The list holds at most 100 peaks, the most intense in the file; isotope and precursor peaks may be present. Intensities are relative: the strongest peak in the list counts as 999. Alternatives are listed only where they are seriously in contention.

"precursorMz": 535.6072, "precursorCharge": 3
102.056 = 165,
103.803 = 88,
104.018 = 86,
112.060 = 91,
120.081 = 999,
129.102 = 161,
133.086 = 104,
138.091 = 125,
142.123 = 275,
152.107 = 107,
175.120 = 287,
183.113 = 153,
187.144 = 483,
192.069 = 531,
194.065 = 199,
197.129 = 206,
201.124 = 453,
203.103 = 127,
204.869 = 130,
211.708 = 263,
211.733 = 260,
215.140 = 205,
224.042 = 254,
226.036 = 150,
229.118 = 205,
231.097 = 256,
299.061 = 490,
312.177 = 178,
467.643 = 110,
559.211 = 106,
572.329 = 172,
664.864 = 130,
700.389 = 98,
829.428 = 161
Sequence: LTEVEGFEQFLHR
Match probability: 99%
PTMs: none
Precursor mass error: +0.2 ppm
Intensity explained: 38%
Cleavages seen: 6 of 12
Organism: Bacillus subtilis
Residues the ladder does not order: L1-T2, E3-F7, F10-L11
Matched peaks:
- 175.12: y1
- 312.18: y2
- 572.33: y4
- 700.39: y5
- 829.43: y6
- 215.14: b2
- 197.13: b2-H2O
- 187.14: a2
- 102.06: imm. E
- 120.08: imm. F

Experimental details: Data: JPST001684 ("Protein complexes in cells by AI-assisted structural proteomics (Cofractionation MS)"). Origin (species): Bacillus subtilis subsp. subtilis str. 168. Sample conditions: strain: 168. Protease: trypsin. Spectra were acquired on Q Exactive.